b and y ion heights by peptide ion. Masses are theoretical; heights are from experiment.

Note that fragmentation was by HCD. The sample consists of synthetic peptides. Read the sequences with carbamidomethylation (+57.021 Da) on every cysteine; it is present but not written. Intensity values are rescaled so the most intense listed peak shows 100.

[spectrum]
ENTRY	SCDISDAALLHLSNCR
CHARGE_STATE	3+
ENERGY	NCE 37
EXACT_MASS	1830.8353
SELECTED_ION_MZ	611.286
m/e       Relative  assignment
=============================
175.119   8         y1
248.070   35        b2
335.150   5         y2
363.097   53        b3
393.687   31        y6^2+
449.193   7         y3
450.229   8         y7^2+
476.181   3         b4
506.771   7         y8^2+
536.225   45        y4
542.290   5         y9^2+
577.809   14        y10^2+
635.322   6         y11^2+
649.309   63        y5
678.838   18        y12^2+
735.380   4         y13^2+
786.368   100       y6
792.894   4         y14^2+
899.452   55        y7
1012.536  25        y8
1083.573  16        y9
1154.610  8         y10
1269.637  6         y11
1356.669  7         y12

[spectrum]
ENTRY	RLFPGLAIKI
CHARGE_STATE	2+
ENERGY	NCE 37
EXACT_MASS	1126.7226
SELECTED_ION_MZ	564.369
m/e       Relative  assignment
=============================
132.102   1         y1
260.197   36        y2
270.192   2         b2
286.171   1         b5^2+
342.713   2         b6^2+
373.281   2         y3
417.261   7         b3
571.335   30        b5
684.419   43        b6
755.456   100       b7
868.540   35        b8
996.635   3         b9

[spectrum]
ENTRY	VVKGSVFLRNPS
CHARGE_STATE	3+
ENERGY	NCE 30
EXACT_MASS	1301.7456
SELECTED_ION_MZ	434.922
m/e       Relative  assignment
=============================
106.050   9         y1
199.144   11        b2
203.103   33        y2
293.669   2         y5^2+
317.146   4         y3
327.239   2         b3
367.203   11        y6^2+
471.293   14        b5
473.247   54        y4
493.811   7         b9^2+
550.832   27        b10^2+
552.812   13        y10^2+
570.361   30        b6
586.331   100       y5
602.346   8         y11^2+
717.429   9         b7
733.399   47        y6
919.500   2         y8
976.521   8         y9

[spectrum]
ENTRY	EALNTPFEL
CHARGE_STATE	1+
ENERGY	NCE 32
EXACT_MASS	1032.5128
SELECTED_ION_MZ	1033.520
m/e       Relative  assignment
=============================
201.087   19        b2
261.145   10        y2
314.171   8         b3
408.213   12        y3
428.214   9         b4
505.266   100       y4
529.262   16        b5
606.313   20        y5
626.314   1         b6
720.356   1         y6
773.383   2         b7
902.425   2         b8

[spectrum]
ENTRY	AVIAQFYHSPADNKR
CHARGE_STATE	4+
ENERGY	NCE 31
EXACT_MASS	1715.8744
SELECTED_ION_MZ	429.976
m/e       Relative  assignment
=============================
171.113   54        b2
175.119   28        y1
209.132   17        y3^2+
266.646   2         y4^2+
284.197   5         b3
303.214   7         y2
308.826   2         y8^3+
350.690   22        y6^2+
363.181   1         y9^3+
394.206   13        y7^2+
412.204   3         y10^3+
417.257   29        y3
454.890   5         y11^3+
462.736   42        y8^2+
478.569   12        y12^3+
516.264   4         y13^3+
532.284   10        y4
544.268   26        y9^2+
603.321   10        y5
617.802   65        y10^2+
681.831   30        y11^2+
700.374   78        y6
717.350   100       y12^2+
773.892   1         y13^2+
787.406   56        y7
924.465   21        y8
1087.528  7         y9
1234.596  3         y10

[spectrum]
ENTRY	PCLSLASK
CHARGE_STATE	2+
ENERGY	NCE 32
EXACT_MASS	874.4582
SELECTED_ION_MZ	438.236
m/e       Relative  assignment
=============================
147.113   71        y1
234.145   75        y2
258.091   90        b2
305.182   40        y3
371.175   21        b3
389.710   5         y7^2+
418.266   17        y4
458.207   19        b4
505.298   54        y5
571.291   12        b5
618.382   72        y6
642.328   7         b6
729.360   2         b7
778.413   100       y7

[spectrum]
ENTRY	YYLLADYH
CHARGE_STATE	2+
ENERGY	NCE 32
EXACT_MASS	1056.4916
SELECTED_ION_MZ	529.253
m/e       Relative  assignment
=============================
156.077   100       y1
319.140   78        y2
327.134   78        b2
434.167   33        y3
440.218   14        b3
505.204   62        y4
618.288   62        y5
731.372   85        y6
894.436   25        y7

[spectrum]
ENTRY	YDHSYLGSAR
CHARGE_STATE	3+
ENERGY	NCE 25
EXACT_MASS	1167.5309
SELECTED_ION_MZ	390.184
m/e       Relative  assignment
=============================
167.098   2         y3^2+
175.119   5         y1
195.608   2         y4^2+
246.156   6         y2
252.150   2         y5^2+
333.188   12        y3
390.210   100       y4
416.156   4         b3
503.188   7         b4
503.241   4         y9^2+
503.294   10        y5
666.252   13        b5
666.357   1         y6
753.389   2         y7

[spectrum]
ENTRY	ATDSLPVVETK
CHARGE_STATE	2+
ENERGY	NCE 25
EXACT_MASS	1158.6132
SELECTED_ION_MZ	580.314
m/e       Relative  assignment
=============================
147.113   2         y1
173.092   30        b2
248.160   7         y2
288.119   7         b3
336.700   3         y6^2+
375.151   16        b4
377.203   8         y3
476.271   6         y4
488.235   15        b5
544.795   3         y10^2+
575.340   2         y5
672.393   100       y6
785.477   7         y7
872.509   11        y8
987.536   26        y9